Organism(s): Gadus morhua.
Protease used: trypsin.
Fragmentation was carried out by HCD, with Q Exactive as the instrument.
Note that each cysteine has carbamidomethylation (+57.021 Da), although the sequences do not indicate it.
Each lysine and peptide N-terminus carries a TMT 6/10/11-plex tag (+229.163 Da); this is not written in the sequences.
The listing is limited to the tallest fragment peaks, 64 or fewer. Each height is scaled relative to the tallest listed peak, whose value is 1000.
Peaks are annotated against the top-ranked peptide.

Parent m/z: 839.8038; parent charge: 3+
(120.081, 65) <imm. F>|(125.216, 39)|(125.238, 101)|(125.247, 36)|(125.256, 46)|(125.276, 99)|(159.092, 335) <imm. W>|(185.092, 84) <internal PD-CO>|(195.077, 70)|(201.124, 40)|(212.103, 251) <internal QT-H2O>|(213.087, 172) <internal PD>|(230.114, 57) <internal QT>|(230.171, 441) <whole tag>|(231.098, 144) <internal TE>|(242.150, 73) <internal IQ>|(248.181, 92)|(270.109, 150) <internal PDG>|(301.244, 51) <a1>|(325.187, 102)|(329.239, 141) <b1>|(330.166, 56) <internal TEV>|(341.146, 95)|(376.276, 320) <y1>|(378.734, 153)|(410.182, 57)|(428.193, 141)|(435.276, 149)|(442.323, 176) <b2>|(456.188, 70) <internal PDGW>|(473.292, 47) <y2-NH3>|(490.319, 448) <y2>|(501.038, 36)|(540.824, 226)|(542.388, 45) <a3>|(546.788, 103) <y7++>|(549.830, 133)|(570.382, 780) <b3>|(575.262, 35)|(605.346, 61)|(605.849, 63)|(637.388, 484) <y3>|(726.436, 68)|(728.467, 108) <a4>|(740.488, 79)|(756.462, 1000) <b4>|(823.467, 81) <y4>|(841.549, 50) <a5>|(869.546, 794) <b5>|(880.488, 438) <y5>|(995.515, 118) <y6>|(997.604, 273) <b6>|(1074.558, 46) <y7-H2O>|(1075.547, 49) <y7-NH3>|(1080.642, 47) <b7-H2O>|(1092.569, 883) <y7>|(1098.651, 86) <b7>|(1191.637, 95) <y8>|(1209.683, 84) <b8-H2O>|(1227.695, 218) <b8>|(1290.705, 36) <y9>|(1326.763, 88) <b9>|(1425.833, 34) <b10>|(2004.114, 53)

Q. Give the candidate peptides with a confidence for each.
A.
1. VIQWLQTEVVPDGWFNK: 99%

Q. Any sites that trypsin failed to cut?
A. Zero missed sites.